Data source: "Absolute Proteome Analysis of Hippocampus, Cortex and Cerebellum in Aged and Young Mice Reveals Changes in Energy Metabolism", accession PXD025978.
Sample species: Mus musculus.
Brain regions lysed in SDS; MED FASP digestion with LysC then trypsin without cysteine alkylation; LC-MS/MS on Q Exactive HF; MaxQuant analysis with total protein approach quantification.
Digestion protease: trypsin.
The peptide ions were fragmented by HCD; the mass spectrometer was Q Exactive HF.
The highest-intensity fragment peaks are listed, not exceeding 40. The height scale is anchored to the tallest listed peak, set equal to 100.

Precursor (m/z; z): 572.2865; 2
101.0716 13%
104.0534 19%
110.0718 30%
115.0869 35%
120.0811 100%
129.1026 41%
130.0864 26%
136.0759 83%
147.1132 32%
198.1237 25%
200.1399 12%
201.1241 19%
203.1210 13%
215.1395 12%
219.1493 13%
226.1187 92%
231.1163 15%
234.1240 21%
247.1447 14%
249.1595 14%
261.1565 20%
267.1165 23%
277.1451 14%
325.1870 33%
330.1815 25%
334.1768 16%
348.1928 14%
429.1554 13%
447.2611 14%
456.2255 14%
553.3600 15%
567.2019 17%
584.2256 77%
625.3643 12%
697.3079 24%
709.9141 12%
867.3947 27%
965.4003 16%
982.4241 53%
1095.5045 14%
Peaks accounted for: 584.2256: y5, 697.3079: y6, 201.1241: b2, 348.1928: b3, 447.2611: b4, 567.2019: y5-NH3, 330.1815: b3-H2O, 334.1768: internal SFV, 429.1554: internal PCNN, 110.0718: imm(H), 120.0811: imm(F)
Best match: ISFVIPCNNH
Confidence: 90%
Elemental formula: C51H78N14O14S
Mass error: +3.7 ppm
Backbone bonds with an ion: 4 of 9
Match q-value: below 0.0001
Neutral mass: 1142.558 Da